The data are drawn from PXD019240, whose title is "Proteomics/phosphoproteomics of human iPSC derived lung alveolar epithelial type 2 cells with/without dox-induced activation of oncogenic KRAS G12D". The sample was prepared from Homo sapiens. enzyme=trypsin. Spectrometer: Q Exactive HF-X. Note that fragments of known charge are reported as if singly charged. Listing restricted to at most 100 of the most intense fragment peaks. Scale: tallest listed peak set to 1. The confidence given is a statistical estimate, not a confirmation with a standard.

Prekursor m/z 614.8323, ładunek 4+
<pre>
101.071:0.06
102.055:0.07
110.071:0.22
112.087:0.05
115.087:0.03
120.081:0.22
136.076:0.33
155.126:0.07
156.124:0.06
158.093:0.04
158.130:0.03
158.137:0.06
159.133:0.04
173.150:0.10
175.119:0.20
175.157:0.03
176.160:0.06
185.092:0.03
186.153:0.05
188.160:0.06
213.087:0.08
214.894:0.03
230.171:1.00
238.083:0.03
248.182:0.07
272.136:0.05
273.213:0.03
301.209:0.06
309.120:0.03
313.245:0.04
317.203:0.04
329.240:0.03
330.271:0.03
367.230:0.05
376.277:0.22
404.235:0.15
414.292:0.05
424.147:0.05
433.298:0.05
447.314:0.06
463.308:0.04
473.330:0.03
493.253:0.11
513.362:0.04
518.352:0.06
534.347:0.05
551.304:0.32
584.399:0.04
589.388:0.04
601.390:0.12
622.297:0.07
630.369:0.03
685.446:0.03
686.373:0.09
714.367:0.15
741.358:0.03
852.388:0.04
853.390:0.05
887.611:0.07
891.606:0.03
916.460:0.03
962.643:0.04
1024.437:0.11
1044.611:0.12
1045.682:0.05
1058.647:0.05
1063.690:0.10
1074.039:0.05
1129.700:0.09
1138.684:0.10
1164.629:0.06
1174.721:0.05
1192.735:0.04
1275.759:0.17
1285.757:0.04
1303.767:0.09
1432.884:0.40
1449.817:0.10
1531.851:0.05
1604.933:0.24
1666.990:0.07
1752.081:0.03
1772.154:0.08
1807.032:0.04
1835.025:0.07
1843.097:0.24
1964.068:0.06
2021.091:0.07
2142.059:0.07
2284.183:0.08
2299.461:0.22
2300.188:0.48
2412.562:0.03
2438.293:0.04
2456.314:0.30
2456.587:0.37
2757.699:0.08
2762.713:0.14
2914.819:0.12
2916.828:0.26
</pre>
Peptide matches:
* (+229.16)-MK(+229.16)EK(+229.16)LN(+0.98)GDTEEGFNR [more likely than not]
Precursor neutral mass: 2455.300 Da
Peak labels: intact tag at 230.171, b6 at 1432.884, parent at 2456.314, b8 at 1604.933, F immonium at 120.081, y1 at 175.119, y4 at 493.253, y9 at 1024.437, b10 at 1835.025, y5 at 622.297, b12 at 2021.091, E immonium at 102.055, b11 at 1964.068, R-NH3 immonium at 112.087, y2-NH3 at 272.136, y1-NH3 at 158.093, y7 at 852.388, a10 at 1807.032